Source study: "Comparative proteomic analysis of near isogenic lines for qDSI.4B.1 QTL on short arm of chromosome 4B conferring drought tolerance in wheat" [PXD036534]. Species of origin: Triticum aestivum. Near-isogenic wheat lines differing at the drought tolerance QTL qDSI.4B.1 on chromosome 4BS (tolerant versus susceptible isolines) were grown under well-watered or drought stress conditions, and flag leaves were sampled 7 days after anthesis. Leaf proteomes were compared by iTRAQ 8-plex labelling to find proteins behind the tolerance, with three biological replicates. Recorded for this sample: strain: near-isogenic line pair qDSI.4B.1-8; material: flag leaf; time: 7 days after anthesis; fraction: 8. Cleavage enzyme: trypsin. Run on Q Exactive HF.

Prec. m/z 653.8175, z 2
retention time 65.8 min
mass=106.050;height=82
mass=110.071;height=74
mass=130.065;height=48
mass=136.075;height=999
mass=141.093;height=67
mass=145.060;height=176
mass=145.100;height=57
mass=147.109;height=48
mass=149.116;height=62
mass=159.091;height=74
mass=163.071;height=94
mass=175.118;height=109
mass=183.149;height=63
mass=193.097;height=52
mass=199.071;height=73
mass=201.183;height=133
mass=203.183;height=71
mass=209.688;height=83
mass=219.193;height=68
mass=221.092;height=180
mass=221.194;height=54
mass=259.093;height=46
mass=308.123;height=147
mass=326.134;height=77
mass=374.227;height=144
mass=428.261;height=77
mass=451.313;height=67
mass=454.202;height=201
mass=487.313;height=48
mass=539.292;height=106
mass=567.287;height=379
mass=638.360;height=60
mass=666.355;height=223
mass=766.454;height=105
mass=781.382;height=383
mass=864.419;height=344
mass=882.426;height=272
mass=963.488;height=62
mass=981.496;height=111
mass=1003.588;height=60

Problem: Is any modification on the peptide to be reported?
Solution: Yes, the peptide bears an iTRAQ 8-plex tag on the N-terminus and methylthio (MMTS) blocking on C1.

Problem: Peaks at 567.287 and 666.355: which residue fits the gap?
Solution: The gap is 99.068, which matches valine (V), residue mass 99.068.

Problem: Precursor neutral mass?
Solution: It is 1305.620 Da, since (m/z − 1.00728) × 2 gives that value.

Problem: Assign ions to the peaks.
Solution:
| m/z | ion |
|---|---|
| 106.050 | y1 |
| 136.075 | Imm-Y |
| 145.060 | y2-H2O |
| 163.071 | y2 |
| 193.097 | internal YG-CO |
| 221.092 | internal YG |
| 308.123 | y3-H2O |
| 326.134 | y3 |
| 454.202 | b1 |
| 539.292 | a2 |
| 567.287 | b2 |
| 638.360 | a3 |
| 666.355 | b3 |
| 781.382 | b4 |
| 864.419 | b5-H2O |
| 882.426 | b5 |
| 963.488 | b6-H2O |
| 981.496 | b6 |

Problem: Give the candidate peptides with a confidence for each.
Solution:
1) [iTRAQ8plex]-C[Methylthio]LVDTVYGS | 0.99

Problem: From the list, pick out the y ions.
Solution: y1, y2 and y3.

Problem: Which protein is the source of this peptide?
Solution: Plastid lipid-associated protein/fibrillin conserved domain-containing protein (LOC123050348, A0A3B5Y0H8), residues 140 to 148 (other genes whose proteins hold it: 2).